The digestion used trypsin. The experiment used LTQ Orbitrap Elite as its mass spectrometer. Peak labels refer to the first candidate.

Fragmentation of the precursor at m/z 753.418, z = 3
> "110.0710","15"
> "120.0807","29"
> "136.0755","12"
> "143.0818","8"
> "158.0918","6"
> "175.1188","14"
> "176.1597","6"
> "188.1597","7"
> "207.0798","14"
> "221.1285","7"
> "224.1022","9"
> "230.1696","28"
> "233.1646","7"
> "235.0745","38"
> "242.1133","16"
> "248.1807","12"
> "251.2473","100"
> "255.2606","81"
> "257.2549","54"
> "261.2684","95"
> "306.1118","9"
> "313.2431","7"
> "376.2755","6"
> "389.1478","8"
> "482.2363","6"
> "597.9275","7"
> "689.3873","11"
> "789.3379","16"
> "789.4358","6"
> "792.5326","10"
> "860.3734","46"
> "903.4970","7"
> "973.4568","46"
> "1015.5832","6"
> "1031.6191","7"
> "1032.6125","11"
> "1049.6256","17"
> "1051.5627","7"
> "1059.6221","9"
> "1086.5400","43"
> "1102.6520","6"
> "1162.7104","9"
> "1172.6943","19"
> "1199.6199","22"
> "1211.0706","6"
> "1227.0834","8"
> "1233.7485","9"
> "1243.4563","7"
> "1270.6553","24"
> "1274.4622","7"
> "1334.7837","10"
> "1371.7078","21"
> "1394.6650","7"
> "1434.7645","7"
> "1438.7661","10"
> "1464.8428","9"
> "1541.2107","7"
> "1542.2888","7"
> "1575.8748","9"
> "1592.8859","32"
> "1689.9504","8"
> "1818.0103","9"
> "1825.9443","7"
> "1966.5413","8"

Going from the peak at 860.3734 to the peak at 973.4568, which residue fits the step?
A gap of 113.0834 fits leucine or isoleucine (L/I), residue mass 113.0841.

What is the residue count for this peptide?
The peptide has 16 residues.

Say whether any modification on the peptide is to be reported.
Yes. The peptide carries the following: a TMT 6/10/11-plex tag on the N-terminus, a TMT 6/10/11-plex tag on K2 and carbamidomethylation on C11.

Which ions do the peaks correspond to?
ion	m/z
y1+	175.1188
y4+	482.2363
y6+	789.3379
y7+	860.3734
y8+	973.4568
y9+	1086.5400
y10+	1199.6199
y11+	1270.6553
y12+	1371.7078
b6+	1059.6221
b7+	1172.6943
y1-NH3+	158.0918
a6+	1031.6191
imm F	120.0807
imm Y	136.0755
intact tag	230.1696

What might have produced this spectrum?
[TMT6plex]-DK[TMT6plex]GQTALLIAC[Carbamidomethyl]FYGSR
Confidence: 99%
Also possible: nothing close

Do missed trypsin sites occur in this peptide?
Cleavage was missed after K2, for a total of 1.